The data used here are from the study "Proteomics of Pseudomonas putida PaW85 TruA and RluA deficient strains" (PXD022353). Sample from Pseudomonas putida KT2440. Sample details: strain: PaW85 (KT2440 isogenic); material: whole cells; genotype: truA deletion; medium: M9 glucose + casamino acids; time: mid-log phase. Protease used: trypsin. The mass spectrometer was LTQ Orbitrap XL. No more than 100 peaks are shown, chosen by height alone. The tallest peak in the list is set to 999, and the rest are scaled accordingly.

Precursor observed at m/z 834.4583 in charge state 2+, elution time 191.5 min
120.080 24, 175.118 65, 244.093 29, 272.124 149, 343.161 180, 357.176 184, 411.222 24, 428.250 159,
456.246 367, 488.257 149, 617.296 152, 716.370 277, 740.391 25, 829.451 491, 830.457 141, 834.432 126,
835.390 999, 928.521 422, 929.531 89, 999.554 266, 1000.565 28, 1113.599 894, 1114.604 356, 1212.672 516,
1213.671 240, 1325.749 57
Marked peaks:
175.118: y1+
488.257: y4+
617.296: y5+
716.370: y6+
829.451: y7+
928.521: y8+
999.554: y9+
1113.599: y10+
1212.672: y11+
1325.749: y12+
272.124: b3+
343.161: b4+
456.246: b5+
740.391: b8+
428.250: a5+
244.093: internal GDA
357.176: internal GDAL
830.457: y7+ 13C
929.531: y8+ 13C
1000.565: y9+ 13C
1114.604: y10+ 13C
1213.671: y11+ 13C
Best hit: VGDALVNAVIVEAQNR
Probability correct: 99%
Chemical formula: C71H122N22O24
Bond coverage: 11 of 15
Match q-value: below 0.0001
Taxon: Pseudomonas putida
Measured neutral mass: 1666.902 Da